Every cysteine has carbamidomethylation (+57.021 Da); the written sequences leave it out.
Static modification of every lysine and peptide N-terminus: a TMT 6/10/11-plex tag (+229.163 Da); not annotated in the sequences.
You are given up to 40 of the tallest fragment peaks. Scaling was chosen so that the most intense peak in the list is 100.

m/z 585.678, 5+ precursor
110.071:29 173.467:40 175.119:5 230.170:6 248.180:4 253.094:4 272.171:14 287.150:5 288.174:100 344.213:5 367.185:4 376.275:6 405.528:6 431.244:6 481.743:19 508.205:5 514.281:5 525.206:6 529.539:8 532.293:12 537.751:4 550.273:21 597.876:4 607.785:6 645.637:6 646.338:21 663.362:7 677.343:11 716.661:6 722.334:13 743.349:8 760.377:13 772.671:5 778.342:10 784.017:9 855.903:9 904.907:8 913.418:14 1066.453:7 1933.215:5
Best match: NSTNNPQRPDQNDDHGSQDFRPR (99%)
Modifications: only the fixed ones | Matched intensity: 70% | Cleavages seen: 12 of 22 | Taxon: Chaetomium thermophilum | Observed mass: 2923.354 Da | Order taken from the database: P6-D10, Q11-D13, G16-D19, F20-R21
Assignments:
110.071 29 H immonium
173.467 40 unassigned
175.119 5 y1
230.170 6 cleaved tag
248.180 4 unassigned
253.094 4 int(DH)
272.171 14 y2
287.150 5 unassigned
288.174 100 y4^2+
344.213 5 b1
367.185 4 y9^3+
376.275 6 unassigned
405.528 6 y10^3+
431.244 6 b2
481.743 19 y8^2+
508.205 5 unassigned
514.281 5 b3-18
525.206 6 unassigned
529.539 8 unassigned
532.293 12 b3
537.751 4 unassigned
550.273 21 y9^2+
597.876 4 unassigned
607.785 6 y10^2+
645.637 6 unassigned
646.338 21 b4
663.362 7 unassigned
677.343 11 b10^2+
716.661 6 unassigned
722.334 13 unassigned
743.349 8 b5-17
760.377 13 b5
772.671 5 unassigned
778.342 10 unassigned
784.017 9 b19^3+
855.903 9 b13^2+
904.907 8 b14-17^2+
913.418 14 b14^2+
1066.453 7 unassigned
1933.215 5 unassigned

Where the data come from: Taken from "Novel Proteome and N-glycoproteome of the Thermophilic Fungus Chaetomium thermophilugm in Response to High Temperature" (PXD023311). The sample was taken from Thermochaetoides thermophila. Experimental condition: strain: CGMCC 3.17990; material: mycelium; medium: CCM medium; time: 3 days growth; temperature: 30, 50 and 55 °C mixed in one TMT set; fraction: 2. Proteolysis was carried out with trypsin. How were the spectra acquired? On Q Exactive Plus, using HCD.